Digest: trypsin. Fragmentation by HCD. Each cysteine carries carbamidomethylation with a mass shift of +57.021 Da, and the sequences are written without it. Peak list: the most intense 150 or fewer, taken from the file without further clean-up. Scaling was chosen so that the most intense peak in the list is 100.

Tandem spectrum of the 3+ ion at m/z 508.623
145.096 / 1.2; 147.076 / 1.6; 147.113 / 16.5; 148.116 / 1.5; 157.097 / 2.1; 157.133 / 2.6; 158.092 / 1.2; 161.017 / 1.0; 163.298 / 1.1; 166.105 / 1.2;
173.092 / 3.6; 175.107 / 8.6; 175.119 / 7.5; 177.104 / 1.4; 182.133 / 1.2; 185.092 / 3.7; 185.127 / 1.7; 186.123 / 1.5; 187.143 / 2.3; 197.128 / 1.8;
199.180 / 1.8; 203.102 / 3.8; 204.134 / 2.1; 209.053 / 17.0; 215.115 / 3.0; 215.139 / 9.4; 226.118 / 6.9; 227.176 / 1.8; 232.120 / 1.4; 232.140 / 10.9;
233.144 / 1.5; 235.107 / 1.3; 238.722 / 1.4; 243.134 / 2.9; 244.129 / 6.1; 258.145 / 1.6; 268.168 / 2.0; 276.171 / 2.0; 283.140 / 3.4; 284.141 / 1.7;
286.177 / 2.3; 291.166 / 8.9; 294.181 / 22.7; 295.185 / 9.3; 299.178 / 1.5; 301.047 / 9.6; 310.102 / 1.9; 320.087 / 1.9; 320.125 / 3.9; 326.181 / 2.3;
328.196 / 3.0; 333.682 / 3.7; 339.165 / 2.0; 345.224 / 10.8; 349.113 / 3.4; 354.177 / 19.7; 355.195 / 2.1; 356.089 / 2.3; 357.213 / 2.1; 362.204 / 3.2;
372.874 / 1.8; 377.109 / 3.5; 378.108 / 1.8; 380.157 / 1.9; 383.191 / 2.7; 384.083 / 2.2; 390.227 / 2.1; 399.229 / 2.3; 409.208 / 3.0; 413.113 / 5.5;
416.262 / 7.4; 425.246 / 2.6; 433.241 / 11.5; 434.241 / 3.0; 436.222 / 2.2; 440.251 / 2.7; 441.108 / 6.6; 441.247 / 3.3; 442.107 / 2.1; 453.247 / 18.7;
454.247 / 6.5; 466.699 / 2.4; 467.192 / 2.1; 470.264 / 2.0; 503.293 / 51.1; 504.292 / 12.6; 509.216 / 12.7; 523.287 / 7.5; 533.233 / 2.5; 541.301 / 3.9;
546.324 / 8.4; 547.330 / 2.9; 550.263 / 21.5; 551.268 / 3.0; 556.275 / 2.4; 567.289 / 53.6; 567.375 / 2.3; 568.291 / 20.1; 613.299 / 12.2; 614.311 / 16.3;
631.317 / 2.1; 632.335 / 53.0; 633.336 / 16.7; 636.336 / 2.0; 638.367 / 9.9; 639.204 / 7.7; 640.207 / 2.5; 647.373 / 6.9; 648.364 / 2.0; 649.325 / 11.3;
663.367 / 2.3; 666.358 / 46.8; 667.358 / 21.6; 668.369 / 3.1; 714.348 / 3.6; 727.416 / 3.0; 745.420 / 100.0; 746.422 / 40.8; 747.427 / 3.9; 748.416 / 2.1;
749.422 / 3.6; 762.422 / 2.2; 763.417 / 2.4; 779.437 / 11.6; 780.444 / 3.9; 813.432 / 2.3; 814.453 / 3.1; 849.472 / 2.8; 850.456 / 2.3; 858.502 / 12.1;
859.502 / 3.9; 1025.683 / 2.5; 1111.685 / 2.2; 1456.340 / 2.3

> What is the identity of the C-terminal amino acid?
Arginine, R.

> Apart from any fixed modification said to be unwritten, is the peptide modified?
No modification to report.

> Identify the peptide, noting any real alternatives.
PQGAVNVILESALGR, high

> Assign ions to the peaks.
y7 = 745.420; b6 = 567.289; y6 = 632.335; y5 = 503.293; b7 = 666.358; y7 isotope = 746.422; b7 isotope = 667.358; b6-NH3 = 550.263; b6 isotope = 568.291; b4 = 354.177; b5 = 453.247; y6 isotope = 633.336; y5 isotope = 504.292; y8 = 858.502; b8 = 779.437; b7-NH3 = 649.325; y2 = 232.140; y3 = 345.224; int LE-CO = 215.139; y1 = 175.119; y4 = 416.262; b2 = 226.118; b5 isotope = 454.247; y7 2nd isotope = 747.427; y8 isotope = 859.502; b8 isotope = 780.444; b3 = 283.140; y7-H2O = 727.416; y3-NH3 = 328.196; b6-NH3 isotope = 551.268; y2-NH3 = 215.115; int LE = 243.134; int AL-CO = 157.133; a4 = 326.181; b8-NH3 = 762.422; b5-NH3 = 436.222; int IL-CO = 199.180; int IL = 227.176; int AL = 185.127; y2 isotope = 233.144; y1-NH3 = 158.092

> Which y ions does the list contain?
y1, y2, y3, y4, y5, y6, y7 and y8.

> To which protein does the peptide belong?
enoyl-CoA hydratase (B9G79_09875, A0A1Z3N8R3, Bdellovibrio bacteriovorus), residues 217 to 231.

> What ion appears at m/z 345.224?
At m/z 345.224 the ion is y3, which denotes the last 3 residues (LGR), charge 1+.